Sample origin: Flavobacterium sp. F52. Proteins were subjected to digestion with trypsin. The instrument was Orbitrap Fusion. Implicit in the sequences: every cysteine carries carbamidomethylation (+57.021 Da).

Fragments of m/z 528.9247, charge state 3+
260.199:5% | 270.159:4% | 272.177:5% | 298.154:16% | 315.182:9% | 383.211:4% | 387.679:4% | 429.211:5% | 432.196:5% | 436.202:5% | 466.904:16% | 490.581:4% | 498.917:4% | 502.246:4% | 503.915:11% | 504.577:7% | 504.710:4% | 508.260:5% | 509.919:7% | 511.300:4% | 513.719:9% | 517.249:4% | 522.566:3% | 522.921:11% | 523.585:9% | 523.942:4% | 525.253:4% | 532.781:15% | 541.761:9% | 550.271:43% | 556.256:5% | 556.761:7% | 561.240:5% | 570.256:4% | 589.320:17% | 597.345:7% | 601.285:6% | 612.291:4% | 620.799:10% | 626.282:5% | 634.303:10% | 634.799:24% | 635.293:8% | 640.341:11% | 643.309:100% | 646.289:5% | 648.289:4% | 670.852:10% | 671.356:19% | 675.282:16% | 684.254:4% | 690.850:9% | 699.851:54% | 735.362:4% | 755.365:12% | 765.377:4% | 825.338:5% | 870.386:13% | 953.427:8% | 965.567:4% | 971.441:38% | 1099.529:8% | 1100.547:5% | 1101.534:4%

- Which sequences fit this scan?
    GEIWKTDDENHIK: firm, 99%

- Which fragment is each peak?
    260.199 y2
  315.182 int(WK)
  429.211 y10^3
  466.904 y11^3
  509.919 y12^3
  511.300 y4
  522.921 prec-H2O^3
  541.761 y9-NH3^2
  550.271 y9^2
  634.303 y10-H2O^2
  634.799 y10-NH3^2
  640.341 y5
  643.309 y10^2
  690.850 y11-H2O^2
  699.851 y11^2
  755.365 y6
  870.386 y7
  953.427 y8-H2O
  971.441 y8
  1099.529 y9